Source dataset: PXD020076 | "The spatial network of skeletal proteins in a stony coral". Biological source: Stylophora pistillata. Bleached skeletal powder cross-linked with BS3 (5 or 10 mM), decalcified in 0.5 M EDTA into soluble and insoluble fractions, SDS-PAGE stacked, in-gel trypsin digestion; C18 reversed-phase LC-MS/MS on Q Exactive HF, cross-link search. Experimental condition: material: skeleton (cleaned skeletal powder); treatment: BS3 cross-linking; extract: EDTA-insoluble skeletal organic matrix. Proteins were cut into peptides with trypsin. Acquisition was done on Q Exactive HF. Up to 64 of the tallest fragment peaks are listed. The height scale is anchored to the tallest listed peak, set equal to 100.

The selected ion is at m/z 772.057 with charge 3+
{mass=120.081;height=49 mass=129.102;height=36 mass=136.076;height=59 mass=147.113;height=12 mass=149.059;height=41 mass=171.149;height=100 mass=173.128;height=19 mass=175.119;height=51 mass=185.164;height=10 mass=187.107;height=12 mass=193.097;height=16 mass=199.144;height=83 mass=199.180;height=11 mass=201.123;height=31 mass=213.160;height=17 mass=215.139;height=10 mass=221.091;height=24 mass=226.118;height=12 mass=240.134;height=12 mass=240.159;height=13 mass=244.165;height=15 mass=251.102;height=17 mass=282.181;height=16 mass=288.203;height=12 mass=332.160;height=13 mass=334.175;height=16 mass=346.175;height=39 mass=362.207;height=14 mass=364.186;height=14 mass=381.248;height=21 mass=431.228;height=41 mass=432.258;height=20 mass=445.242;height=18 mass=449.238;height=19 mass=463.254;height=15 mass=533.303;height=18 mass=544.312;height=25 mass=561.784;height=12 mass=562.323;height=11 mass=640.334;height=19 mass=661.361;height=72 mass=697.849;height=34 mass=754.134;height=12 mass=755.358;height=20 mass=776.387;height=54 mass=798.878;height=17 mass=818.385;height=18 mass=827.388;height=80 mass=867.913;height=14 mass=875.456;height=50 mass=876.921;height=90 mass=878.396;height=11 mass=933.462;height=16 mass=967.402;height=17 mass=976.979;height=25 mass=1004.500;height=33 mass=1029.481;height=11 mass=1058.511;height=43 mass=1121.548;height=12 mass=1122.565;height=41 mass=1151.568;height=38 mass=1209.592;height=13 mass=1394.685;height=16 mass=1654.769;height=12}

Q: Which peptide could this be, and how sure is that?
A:
1) VVYSLVGSN[Deamidated]DKFEVDGATGSIR (confidence 0.99)

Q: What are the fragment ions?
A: {"y1": 175.119, "y2": 288.203, "y4": 432.258, "y5": 533.303, "y7": 661.361, "y8": 776.387, "y9": 875.456, "y10": 1004.500, "y11": 1151.568, "y12++": 640.334, "y13": 1394.685, "y13++": 697.849, "y14++": 755.358, "y15++": 798.878, "y17++": 876.921, "y18++": 933.462, "y19++": 976.979, "y20++": 1058.511, "b2": 199.144, "b3": 362.207, "b4": 449.238, "b5": 562.323, "y17-H2O++": 867.913, "b4-H2O": 431.228, "b5-H2O": 544.312, "a2": 171.149, "int(SL-CO)": 173.128, "int(LV-CO)": 185.164, "int(SL)": 201.123, "int(LV)": 213.160, "int(YS)": 251.102, "int(YSL-H2O)": 346.175, "int(YSL)": 364.186, "int(VYSL)": 463.254, "imm F": 120.081, "imm Y": 136.076}

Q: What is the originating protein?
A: Protocadherin fat-like protein (M1SUQ8), residues 923 to 944.

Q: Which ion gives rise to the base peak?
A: m/z 171.149 is assigned as a2, that is, the first 2 residues (VV), charge 1+, minus CO.